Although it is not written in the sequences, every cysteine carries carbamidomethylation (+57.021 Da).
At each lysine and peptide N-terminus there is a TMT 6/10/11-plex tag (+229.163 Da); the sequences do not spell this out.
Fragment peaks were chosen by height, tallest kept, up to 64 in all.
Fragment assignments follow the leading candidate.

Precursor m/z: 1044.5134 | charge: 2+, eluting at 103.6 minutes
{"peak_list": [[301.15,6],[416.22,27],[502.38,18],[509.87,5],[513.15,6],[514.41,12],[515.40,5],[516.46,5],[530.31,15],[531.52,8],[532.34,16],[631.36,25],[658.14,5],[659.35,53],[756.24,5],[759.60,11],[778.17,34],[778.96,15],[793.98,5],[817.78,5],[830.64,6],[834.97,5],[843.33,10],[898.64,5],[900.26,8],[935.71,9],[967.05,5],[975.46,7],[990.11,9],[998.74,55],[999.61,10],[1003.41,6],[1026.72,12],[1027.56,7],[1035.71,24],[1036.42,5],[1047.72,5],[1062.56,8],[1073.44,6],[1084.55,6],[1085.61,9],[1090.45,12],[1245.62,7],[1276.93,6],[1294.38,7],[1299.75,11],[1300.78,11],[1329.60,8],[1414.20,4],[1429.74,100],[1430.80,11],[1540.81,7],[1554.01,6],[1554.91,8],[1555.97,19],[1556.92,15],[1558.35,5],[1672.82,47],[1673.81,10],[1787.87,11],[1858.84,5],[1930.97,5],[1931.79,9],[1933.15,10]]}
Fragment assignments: 301.15 b1; 416.22 b2; 502.38 y4; 513.15 b3-NH3; 530.31 b3; 631.36 y5; 659.35 b4; 759.60 y6; 830.64 y7; 843.33 b6; 975.46 a7; 998.74 y9; 999.61 y9 M+1; 1003.41 b7; 1035.71 precursor-H2O++; 1062.56 a8; 1073.44 b8-NH3; 1085.61 y10; 1090.45 b8; 1245.62 y11; 1329.60 b11; 1429.74 y13; 1430.80 y13 M+1; 1540.81 y14-H2O; 1672.82 y15; 1673.81 y15 M+1; 1787.87 y16
ID: ADNEPSCSPAAQELLTR
Confidence: near certain, 99%
PTMs: only the fixed ones; Precursor error: -1.6 ppm; Cleavages seen: 11 of 16; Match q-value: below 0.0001; Neutral mass: 2087.012 Da

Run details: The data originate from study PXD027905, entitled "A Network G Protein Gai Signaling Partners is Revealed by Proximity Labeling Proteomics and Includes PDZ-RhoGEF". The sample analysed here came from Homo sapiens. The proteins were cleaved with trypsin. The measurements used Orbitrap Fusion as the mass spectrometer and CID for fragmentation. Fragment masses are of low resolution, good to about 0.5 m/z.